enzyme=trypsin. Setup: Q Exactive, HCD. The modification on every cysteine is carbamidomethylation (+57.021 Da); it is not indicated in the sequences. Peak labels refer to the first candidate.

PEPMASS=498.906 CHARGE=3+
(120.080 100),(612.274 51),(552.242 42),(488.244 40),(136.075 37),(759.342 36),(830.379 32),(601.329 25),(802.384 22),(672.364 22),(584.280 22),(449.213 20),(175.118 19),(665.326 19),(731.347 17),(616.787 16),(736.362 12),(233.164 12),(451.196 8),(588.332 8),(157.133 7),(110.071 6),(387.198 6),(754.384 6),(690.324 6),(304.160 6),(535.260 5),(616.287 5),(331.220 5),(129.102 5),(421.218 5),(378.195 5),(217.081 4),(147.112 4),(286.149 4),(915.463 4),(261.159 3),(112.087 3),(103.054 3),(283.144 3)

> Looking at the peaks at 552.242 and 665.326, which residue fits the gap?
Between the peaks lies a gap of 113.084, matching leucine or isoleucine (L/I), for which the residue mass is 113.084.

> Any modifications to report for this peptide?
Yes, record oxidation on M9.

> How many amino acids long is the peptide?
11 residues in total.

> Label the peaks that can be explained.
120.08 imm F
612.27 b4
552.24 y4
488.24 y4-CH4SO
136.08 imm Y
759.34 b5
830.38 b6
601.33 y5-CH4SO
802.38 a6
672.36 y6-CH4SO
584.28 a4
449.21 b3
175.12 y1
665.33 y5
731.35 a5
736.36 y6
451.20 y3
387.20 y3-CH4SO
304.16 y2
421.22 a3
286.15 b2
112.09 imm R-NH3

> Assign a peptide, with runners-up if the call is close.
REYYFAITM(ox)ER (almost certain, 99%)